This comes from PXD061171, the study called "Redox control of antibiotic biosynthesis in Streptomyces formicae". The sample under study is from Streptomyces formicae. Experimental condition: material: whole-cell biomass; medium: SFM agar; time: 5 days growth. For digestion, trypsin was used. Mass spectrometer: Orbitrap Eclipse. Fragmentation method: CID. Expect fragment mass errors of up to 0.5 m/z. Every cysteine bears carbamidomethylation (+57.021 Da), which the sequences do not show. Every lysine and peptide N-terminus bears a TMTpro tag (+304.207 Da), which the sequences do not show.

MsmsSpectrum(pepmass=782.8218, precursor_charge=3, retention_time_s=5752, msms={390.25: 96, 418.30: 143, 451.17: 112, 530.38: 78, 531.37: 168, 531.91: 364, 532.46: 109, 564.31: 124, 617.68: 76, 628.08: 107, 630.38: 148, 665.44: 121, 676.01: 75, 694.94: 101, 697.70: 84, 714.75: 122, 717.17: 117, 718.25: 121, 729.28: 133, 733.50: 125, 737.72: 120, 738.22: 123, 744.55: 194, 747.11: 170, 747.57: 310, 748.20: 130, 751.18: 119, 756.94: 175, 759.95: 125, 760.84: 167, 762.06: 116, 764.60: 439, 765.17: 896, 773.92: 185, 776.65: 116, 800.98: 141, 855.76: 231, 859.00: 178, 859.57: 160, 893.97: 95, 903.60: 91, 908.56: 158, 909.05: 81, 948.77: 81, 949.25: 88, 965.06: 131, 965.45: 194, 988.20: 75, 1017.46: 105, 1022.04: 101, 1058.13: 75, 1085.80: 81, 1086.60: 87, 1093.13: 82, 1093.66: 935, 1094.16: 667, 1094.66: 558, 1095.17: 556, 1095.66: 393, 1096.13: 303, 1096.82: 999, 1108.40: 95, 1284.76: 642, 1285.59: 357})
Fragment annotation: 859.57 -> y7 | 1017.46 -> y9 | 1284.76 -> y12 | 859.00 -> y13 2+ | 908.56 -> y14 2+ | 965.45 -> y15 2+ | 418.30 -> b1 | 531.37 -> b2 | 630.38 -> b3 | 531.91 -> b4 2+ | 665.44 -> b7 2+ | 744.55 -> b9 2+ | 800.98 -> b10 2+ | 893.97 -> b11 2+ | 1058.13 -> b14 2+ | 1086.60 -> b15 2+ | 729.28 -> y6-NH3 | 949.25 -> b12-H2O 2+ | 390.25 -> a1 | 1285.59 -> y12 13C
Ranking:
* LLVKPGLTGLWQISGR [0.99]
PTMs: only the fixed ones
Chemical formula: C97[13C]14H186N24[15N]4O26
Theoretical neutral mass: 2345.4444 Da
Precursor mass error: -0.4 ppm
Taxon: Streptomyces formicae
Neutral mass: 2345.444 Da